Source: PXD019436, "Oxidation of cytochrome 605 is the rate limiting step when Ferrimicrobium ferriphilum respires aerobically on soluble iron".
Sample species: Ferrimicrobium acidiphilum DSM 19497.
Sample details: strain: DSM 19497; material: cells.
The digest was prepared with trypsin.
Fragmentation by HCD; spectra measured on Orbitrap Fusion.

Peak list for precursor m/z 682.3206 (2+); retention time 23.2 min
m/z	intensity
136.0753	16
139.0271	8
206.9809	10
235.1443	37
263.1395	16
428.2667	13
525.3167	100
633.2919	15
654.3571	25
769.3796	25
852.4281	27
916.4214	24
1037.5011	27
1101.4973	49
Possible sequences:
  VYGQM(+15.99)DEPPGVR [very strong]
PTMs: oxidation on M5
Molecular formula: C58H90N16O20S
Error: +2.1 ppm
Backbone bonds with an ion: 6 of 11
From protein: ATP synthase subunit beta (atpD1, A0A0D8FYN2)
Protein positions: 225-236
Measured neutral mass: 1362.627 Da
Fragment annotation: {"y5": 525.32, "y10": 1101.50, "a2": 235.14, "y10-CH4SO": 1037.50, "y8-CH4SO": 852.43, "y7": 769.38, "y6": 654.36, "y8": 916.42, "b2": 263.14, "imm Y": 136.08, "y4": 428.27}